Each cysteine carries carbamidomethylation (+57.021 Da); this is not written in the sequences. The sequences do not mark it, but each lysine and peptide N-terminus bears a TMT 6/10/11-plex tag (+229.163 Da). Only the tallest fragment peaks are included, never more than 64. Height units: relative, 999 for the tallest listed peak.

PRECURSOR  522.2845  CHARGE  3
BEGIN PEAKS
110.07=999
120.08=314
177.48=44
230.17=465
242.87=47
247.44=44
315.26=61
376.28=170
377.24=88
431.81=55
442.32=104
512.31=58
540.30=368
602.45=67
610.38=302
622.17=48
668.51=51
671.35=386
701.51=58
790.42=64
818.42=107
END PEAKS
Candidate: FYMFHSFK (98%)
Mods: only the fixed ones; Molecular formula: C72[13C]8H111N13[15N]2O15S; Precursor mass error: +0.2 ppm; Bonds covered: 6 of 7; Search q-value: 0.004; Species: Homo sapiens; Measured neutral mass: 1563.832 Da; Stretches of unproven order: S6-F7
Peak identities: 376.28 (y1), 610.38 (y3), 377.24 (b1), 540.30 (b2), 671.35 (b3), 818.42 (b4), 512.31 (a2), 110.07 (immonium H), 120.08 (immonium F), 230.17 (whole tag)

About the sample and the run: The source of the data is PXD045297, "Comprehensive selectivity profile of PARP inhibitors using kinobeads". Sample organism: Homo sapiens. Experimental condition: material: lysate mix of HEK293, K-562, HepG2 cells and placenta; method: kinobeads pull-down, TMT labelled. Proteins were subjected to digestion with trypsin.